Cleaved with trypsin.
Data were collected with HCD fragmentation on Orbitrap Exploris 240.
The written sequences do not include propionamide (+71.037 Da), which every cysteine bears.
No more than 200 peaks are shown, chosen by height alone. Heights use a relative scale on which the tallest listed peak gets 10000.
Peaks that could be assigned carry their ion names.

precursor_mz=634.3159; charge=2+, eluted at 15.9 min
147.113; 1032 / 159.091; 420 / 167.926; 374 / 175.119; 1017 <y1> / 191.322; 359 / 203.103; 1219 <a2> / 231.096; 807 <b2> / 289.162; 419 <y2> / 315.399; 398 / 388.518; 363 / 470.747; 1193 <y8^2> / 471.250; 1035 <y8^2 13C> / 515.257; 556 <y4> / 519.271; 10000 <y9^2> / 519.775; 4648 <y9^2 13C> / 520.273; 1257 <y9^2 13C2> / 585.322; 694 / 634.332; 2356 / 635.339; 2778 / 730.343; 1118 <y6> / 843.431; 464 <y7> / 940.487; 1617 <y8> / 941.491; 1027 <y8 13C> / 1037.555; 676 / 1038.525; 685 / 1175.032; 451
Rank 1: TEPPLNTPENR
Conf.: almost certain, 99%
Modified residues: none; Calculated mass: 1266.6204 Da; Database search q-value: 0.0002; Neutral mass: 1266.617 Da